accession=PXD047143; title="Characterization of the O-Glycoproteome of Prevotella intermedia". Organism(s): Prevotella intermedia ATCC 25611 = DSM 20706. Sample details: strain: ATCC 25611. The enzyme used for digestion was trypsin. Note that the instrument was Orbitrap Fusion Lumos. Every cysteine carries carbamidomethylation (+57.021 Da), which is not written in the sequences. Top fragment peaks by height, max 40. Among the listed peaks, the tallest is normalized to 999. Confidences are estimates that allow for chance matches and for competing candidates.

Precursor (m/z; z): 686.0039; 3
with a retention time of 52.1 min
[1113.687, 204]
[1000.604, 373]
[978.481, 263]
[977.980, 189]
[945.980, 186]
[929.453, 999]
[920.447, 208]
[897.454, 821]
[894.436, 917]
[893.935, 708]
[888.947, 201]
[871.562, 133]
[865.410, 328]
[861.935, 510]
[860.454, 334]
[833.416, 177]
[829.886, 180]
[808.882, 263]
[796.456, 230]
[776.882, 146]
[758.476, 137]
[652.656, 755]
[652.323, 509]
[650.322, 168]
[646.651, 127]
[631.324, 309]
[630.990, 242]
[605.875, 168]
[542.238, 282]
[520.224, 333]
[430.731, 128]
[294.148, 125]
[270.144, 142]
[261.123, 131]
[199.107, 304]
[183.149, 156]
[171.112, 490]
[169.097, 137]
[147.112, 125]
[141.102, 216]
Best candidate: TPAGLFTEVELPINEIM(ox)K with a calcium ion in place of two protons (+37.947 Da); the site is not settled (0.90)
Annotation: 929.453 [y16 2+], 894.436 [y15 2+ M+1], 897.454 [y16-CH4SO 2+], 652.656 [y17 3+ M+1], 893.935 [y15 2+], 861.935 [y15-CH4SO 2+], 652.323 [y17 3+], 171.112 [a2], 860.454 [y7], 199.107 [b2], 978.481 [y17 2+ M+1], 808.882 [y13 2+], 796.456 [y7-CH4SO], 920.447 [y16-H2O 2+], 977.980 [y17 2+], 945.980 [y17-CH4SO 2+], 650.322 [y5], 776.882 [y13-CH4SO 2+], 270.144 [b3], 430.731 [y7 2+], 147.112 [y1], 294.148 [y2]